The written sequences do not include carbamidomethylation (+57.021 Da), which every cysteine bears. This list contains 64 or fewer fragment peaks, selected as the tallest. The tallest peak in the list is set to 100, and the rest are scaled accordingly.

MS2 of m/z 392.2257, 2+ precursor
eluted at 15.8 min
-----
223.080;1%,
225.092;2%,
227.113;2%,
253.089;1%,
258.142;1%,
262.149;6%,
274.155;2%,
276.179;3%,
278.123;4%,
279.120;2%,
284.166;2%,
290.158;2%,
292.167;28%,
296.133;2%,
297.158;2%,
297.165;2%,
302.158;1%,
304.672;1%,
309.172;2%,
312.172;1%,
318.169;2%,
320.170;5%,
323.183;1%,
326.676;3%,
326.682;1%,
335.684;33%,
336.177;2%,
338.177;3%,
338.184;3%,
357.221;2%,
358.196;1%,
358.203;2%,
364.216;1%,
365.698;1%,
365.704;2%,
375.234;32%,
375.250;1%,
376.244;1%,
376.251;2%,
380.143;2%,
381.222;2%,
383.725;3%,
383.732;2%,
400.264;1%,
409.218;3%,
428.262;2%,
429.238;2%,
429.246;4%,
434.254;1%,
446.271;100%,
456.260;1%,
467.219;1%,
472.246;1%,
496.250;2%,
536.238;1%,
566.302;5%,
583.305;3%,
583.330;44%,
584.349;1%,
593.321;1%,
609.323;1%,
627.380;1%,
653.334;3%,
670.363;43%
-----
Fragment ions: {"y_2": 262.149, "int SHA-H2O": 278.123, "y_5^2+": 292.167, "int SHA": 296.133, "b_3-H2O": 320.170, "y_6-H2O^2+": 326.682, "y_6^2+": 335.684, "b_3": 338.184, "y_3-H2O": 357.221, "y_3": 375.234, "a_4": 381.222, "b_4": 409.218, "y_4-H2O": 428.262, "y_4-NH3": 429.246, "y_4": 446.271, "y_5-NH3": 566.302, "y_5": 583.330, "y_6-NH3": 653.334, "y_6": 670.363}
Peptide: LSHAISR (confidence 0.99)
Modified residues: none
Elemental formula: C33H58N12O10
Mass error: -3.9 ppm
Intensity explained: 80%
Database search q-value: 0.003
Taxon: Candidatus Lokiarchaeum
Neutral mass: 782.437 Da

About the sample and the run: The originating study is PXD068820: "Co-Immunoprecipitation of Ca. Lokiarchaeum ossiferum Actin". The analysed material came from Candidatus Lokiarchaeum ossiferum. Experimental condition: material: formaldehyde-crosslinked cell lysate; treatment: anti-Lokiactin antibody pull-down; extract: immunoprecipitation, on-bead digest. The proteins were cleaved with trypsin. Instrument used: timsTOF HT.